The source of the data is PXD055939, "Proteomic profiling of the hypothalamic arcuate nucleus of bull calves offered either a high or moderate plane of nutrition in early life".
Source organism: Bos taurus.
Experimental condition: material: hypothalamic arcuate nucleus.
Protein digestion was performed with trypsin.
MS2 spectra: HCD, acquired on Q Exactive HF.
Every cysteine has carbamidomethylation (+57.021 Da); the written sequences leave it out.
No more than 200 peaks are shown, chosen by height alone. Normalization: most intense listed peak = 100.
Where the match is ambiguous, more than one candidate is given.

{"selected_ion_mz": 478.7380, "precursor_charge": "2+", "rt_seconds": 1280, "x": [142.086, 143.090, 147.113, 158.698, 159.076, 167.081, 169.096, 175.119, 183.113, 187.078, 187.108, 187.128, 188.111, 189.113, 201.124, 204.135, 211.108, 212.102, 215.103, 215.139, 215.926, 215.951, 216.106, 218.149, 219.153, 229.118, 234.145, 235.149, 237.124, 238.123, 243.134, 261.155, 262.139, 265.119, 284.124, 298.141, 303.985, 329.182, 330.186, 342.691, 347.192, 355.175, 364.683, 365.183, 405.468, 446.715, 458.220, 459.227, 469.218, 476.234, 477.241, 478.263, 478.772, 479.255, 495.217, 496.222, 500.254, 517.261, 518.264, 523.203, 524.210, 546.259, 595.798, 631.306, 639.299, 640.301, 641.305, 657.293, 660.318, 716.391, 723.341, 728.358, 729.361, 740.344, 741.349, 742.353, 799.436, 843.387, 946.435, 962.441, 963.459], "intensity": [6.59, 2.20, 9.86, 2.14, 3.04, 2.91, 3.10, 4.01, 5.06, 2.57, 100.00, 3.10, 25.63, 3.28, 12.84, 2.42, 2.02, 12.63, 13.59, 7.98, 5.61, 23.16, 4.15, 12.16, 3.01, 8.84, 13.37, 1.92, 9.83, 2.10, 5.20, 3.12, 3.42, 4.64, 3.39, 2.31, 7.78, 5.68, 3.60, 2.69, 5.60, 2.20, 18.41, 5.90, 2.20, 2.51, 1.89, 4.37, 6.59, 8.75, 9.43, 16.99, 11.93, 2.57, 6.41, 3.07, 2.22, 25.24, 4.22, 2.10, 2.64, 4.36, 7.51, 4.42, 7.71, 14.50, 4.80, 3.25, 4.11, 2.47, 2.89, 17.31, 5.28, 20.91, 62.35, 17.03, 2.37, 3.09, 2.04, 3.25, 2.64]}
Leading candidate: IDPNPADSK, probability 99%
Chemical formula: C40H65N11O16
Theoretical neutral mass: 955.4611 Da
Mass error: +0.4 ppm
Matched intensity: 22%
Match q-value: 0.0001
Protein: TIP41-like protein (TIPRL, A0A3Q1MI24)
Precursor neutral mass: 955.461 Da
Identified fragments:
ion	m/z
y1	147.113
a2	201.124
b2-H2O	211.108
b2	229.118
y2	234.145
y2 isotope	235.149
internal PAD	284.124
y7²⁺	364.683
y7²⁺ isotope	365.183
internal PNPAD	495.217
internal PNPAD isotope	496.222
y5	517.261
y5 isotope	518.264
y6	631.306
b7	723.341
y7	728.358
y7 isotope	729.361
y8	843.387